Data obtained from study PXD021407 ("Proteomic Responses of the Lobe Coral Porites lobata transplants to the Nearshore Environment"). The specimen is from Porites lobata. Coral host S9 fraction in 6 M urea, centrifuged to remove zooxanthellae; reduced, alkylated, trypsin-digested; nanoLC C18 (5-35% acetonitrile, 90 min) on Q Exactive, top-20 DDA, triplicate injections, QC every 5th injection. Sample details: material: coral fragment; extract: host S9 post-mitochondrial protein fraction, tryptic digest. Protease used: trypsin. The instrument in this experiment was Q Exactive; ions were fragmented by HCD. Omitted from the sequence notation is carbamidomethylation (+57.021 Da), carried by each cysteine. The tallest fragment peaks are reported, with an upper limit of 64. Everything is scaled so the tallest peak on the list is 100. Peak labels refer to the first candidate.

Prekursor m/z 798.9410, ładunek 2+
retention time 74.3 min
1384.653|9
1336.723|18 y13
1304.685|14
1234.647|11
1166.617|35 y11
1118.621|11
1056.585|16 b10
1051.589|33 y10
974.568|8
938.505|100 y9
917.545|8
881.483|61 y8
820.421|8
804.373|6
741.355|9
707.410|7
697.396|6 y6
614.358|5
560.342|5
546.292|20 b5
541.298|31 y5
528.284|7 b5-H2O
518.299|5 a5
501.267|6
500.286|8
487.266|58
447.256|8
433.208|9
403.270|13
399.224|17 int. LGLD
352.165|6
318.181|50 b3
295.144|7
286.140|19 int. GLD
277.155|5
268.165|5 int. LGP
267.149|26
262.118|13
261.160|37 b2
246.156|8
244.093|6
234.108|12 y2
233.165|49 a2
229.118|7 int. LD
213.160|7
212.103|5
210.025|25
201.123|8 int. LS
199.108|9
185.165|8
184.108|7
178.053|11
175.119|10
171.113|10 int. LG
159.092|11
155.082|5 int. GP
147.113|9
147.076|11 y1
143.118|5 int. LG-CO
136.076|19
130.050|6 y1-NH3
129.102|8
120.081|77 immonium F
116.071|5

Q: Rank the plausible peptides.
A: FLGLDLGPSRPPLSQ
Conf.: secure, 99%